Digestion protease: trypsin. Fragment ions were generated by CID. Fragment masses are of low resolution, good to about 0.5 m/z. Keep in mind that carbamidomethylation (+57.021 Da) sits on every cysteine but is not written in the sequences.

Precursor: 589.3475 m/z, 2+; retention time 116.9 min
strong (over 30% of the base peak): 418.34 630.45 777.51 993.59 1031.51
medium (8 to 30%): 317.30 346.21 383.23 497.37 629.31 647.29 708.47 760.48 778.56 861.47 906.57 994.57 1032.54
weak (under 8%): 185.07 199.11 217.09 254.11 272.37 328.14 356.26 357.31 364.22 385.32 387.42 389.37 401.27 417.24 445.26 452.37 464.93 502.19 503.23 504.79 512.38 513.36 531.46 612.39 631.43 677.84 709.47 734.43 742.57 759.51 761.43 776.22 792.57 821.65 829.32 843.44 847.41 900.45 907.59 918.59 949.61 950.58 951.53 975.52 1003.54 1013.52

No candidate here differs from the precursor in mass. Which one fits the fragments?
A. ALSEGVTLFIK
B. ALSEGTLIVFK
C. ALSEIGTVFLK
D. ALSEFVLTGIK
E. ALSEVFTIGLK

Choice D (ALSEFVLTGIK).

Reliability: 0.99
Peaks accounted for:
993.59 y9+
630.45 y6+
777.51 y7+
1031.51 b10+
418.34 y4+
906.57 y8+
497.37 y9++
994.57 y9+ M+1
647.29 b6+
317.30 y3+
760.48 b7+
1032.54 b10+ M+1
629.31 b6-H2O+
861.47 b8+
383.23 b4-H2O+
778.56 y7+ M+1
843.44 b8-H2O+
631.43 y6+ M+1
513.36 y5-H2O+
1013.52 b10-H2O+
185.07 b2+
975.52 y9-H2O+
918.59 b9+
759.51 y7-H2O+
907.59 y8+ M+1
761.43 b7+ M+1
900.45 b9-H2O+
254.11 b3-H2O+
612.39 y6-H2O+
531.46 y5+
389.37 y7++